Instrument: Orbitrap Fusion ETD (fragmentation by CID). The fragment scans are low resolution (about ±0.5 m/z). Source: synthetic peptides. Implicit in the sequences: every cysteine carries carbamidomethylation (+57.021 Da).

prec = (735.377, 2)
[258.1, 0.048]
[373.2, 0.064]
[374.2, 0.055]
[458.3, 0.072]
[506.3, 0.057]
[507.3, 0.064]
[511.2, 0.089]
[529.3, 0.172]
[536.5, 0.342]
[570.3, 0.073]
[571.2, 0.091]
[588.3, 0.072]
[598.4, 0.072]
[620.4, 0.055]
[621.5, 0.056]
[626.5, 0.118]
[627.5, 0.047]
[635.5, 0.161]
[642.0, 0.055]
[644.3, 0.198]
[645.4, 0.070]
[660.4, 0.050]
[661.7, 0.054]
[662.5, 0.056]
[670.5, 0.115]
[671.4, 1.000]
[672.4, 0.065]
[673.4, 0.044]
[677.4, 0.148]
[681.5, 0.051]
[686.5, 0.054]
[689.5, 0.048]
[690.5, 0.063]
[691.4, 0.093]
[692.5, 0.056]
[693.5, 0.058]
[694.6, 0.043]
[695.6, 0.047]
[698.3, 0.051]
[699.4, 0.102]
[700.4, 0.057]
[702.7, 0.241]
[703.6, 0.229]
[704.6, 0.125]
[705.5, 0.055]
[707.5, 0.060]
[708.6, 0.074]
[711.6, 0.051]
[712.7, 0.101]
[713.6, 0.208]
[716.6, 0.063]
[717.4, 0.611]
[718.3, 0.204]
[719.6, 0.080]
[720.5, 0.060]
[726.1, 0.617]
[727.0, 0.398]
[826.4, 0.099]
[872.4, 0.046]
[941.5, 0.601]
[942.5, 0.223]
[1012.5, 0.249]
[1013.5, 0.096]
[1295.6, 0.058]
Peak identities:
m/z 373.2: y3
m/z 644.3: y6
m/z 941.5: y9
m/z 1012.5: y10
m/z 571.2: y11++
m/z 635.5: y12++
m/z 458.3: b4
m/z 529.3: b5
m/z 713.6: b7
m/z 826.4: b8
m/z 258.1: y2-H2O
m/z 511.2: b5-H2O
m/z 598.4: a6
m/z 726.1: parent-H2O++
m/z 645.4: y6 M+1
m/z 942.5: y9 M+1
m/z 1013.5: y10 M+1
Putative peptide: AEEKAPSLPSSPEK, probability 99%
Modifications: none | Calculated mass: 1468.7409 Da | Explained intensity: 35% | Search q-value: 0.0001 | Measured neutral mass: 1468.739 Da | Residues the ladder does not order: A1-E2, P6-S7, P9-S11, P12-K14